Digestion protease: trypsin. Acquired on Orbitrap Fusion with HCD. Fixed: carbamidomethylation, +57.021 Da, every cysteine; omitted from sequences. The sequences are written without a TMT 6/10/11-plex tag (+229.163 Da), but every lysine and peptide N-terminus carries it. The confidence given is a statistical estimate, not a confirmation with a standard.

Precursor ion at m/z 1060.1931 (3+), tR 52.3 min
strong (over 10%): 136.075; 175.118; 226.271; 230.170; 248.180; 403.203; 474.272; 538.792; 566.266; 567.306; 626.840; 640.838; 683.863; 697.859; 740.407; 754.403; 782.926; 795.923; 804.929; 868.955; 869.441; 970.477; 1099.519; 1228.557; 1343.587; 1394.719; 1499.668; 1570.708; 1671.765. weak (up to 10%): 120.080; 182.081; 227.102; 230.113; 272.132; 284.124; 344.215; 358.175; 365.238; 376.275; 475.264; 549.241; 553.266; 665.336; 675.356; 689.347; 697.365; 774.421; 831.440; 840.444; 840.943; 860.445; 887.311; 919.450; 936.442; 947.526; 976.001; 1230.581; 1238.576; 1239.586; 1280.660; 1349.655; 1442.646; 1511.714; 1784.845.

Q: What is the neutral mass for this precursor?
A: The expression (m/z − 1.00728) × 3 evaluates to 3177.557 Da.

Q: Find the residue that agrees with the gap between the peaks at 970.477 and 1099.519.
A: The gap equals 129.042 and corresponds to glutamate (E), which has a residue mass of 129.043.

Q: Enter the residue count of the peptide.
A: Residue count: 25.

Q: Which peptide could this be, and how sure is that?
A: NMKDEGFNITAGVDEETGFVYGGNR 0.90

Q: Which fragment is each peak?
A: 120.080 [immonium F] | 136.075 [immonium Y] | 175.118 [y1] | 230.113 [internal TAG] | 230.170 [tag ion] | 272.132 [y2-NH3] | 344.215 [b1] | 403.203 [y4] | 474.272 [b4++] | 538.792 [b5++] | 549.241 [y5-NH3] | 566.266 [y5] | 567.306 [b6++] | 640.838 [b7++] | 665.336 [y6] | 689.347 [b8-NH3++] | 697.859 [b8++] | 754.403 [b9++] | 795.923 [b10-H2O++] | 804.929 [b10++] | 831.440 [b11-H2O++] | 840.444 [b11++] | 840.943 [b11++ M+1] | 860.445 [b12-NH3++] | 868.955 [b12++] | 947.526 [b4] | 970.477 [y9] | 976.001 [b14++] | 1099.519 [y10] | 1228.557 [y11] | 1280.660 [b7] | 1343.587 [y12] | 1394.719 [b8] | 1442.646 [y13] | 1499.668 [y14] | 1570.708 [y15] | 1671.765 [y16] | 1784.845 [y17]

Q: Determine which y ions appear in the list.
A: y1, y4, y5, y6, y9, y10, y11, y12, y13, y14, y15, y16 and y17.

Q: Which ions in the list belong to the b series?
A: b1, b4, b5, b6, b7, b8, b9, b10, b11, b12 and b14.

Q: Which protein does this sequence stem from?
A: Glycogen debranching enzyme (AGL, P35573), residues 1229 to 1253.